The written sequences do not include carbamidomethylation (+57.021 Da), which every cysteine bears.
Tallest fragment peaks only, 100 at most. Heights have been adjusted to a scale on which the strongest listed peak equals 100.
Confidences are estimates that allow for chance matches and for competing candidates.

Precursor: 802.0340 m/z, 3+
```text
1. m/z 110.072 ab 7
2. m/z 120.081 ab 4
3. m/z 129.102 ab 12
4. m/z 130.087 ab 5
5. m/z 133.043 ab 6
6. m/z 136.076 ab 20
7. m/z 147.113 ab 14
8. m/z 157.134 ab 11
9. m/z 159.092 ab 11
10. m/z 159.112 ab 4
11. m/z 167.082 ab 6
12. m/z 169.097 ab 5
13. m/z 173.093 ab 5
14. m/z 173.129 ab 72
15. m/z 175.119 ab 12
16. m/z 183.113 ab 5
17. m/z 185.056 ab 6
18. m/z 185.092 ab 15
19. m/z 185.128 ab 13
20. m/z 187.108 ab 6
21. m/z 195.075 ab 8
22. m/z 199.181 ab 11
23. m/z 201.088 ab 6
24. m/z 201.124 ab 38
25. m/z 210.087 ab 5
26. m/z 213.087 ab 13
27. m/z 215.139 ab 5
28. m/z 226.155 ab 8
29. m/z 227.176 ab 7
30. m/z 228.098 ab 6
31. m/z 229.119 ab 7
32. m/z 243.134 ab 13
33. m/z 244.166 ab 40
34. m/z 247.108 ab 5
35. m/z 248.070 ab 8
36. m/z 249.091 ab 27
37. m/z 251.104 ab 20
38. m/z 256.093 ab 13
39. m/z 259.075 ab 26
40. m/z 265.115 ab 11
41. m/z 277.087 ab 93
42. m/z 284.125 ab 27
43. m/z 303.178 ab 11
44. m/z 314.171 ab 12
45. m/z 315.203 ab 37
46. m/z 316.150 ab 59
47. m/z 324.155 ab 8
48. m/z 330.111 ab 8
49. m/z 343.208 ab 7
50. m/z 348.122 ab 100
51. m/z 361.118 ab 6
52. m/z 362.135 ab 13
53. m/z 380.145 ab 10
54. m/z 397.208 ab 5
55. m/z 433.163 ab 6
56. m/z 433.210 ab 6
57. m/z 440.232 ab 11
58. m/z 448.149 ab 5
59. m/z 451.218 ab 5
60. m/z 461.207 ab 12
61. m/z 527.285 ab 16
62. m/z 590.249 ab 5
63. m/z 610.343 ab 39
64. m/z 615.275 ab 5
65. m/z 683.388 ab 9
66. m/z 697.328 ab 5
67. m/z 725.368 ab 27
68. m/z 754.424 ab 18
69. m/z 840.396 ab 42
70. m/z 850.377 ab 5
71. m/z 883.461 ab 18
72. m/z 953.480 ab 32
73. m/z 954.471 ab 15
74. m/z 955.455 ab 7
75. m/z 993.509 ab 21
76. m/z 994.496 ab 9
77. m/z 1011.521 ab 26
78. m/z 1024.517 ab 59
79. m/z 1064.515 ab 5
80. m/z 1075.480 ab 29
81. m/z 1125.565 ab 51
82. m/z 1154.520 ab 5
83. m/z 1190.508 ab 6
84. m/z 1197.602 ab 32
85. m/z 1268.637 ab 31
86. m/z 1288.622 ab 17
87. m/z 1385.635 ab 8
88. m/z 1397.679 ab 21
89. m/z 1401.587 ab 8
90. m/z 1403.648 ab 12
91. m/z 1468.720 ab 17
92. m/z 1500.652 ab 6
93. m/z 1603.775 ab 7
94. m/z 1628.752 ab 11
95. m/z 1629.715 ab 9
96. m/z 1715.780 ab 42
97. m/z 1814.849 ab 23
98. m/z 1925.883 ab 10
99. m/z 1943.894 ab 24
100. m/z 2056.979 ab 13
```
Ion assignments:
| m/z | ion |
|---|---|
| 129.102 | y1-H2O |
| 130.087 | y1-NH3 |
| 133.043 | immonium C(cam) |
| 147.113 | y1 |
| 157.134 | internal AI-CO |
| 159.092 | immonium W |
| 159.112 | internal VS-CO |
| 169.097 | internal AP |
| 173.093 | internal EA-CO |
| 185.128 | internal AI |
| 187.108 | internal VS |
| 201.088 | internal EA |
| 201.124 | internal EV-CO |
| 213.087 | b2-CH4SO |
| 215.139 | internal IE-CO |
| 226.155 | y2-H2O |
| 229.119 | internal EV |
| 243.134 | internal IE |
| 244.166 | y2 |
| 248.070 | internal SC |
| 249.091 | a2 |
| 259.075 | b2-H2O |
| 277.087 | b2 |
| 284.125 | b3-CH4SO |
| 314.171 | internal EAI |
| 315.203 | y3 |
| 316.150 | internal EVS |
| 330.111 | b3-H2O |
| 348.122 | b3 |
| 361.118 | internal CAE |
| 397.208 | b4-CH4SO |
| 433.210 | a4 |
| 448.149 | internal SCAE |
| 461.207 | b4 |
| 527.285 | y5 |
| 590.249 | b5 |
| 683.388 | y6 |
| 754.424 | y7 |
| 883.461 | y8 |
| 993.509 | y9-H2O |
| 994.496 | y9-NH3 |
| 1011.521 | y9 |
| 1064.515 | y19++ |
| 1197.602 | y10 |
| 1268.637 | y11 |
| 1397.679 | y12 |
| 1468.720 | y13 |
| 1628.752 | y14 |
| 1715.780 | y15 |
| 1814.849 | y16 |
| 1925.883 | y17-H2O |
| 1943.894 | y17 |
| 2056.979 | y18 |
ID: M[Oxidation]EAIEVSCAEAWQEARPDAPK
Confidence in the match: near certain, 99%
Other possibilities: -
Mods: oxidation on M1 | Formula: C101H158N28O36S2 | Error: -1.4 ppm | Explained intensity: 59% | Bond coverage: 18 of 20 | Order taken from the database: M1-E2, P17-D18

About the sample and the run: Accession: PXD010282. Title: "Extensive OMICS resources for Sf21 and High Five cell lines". Species listed for the study: Spodoptera frugiperda and Trichoplusia ni. The sample: strain: Sf21; material: cells; extract: tryptic peptides, high pH reversed-phase prefractionated; method: MaxQuant Andromeda peak list, HCD FTMS. The digest was prepared with trypsin. Processing: isotope clusters collapsed and converted to charge 1; other peaks left as measured.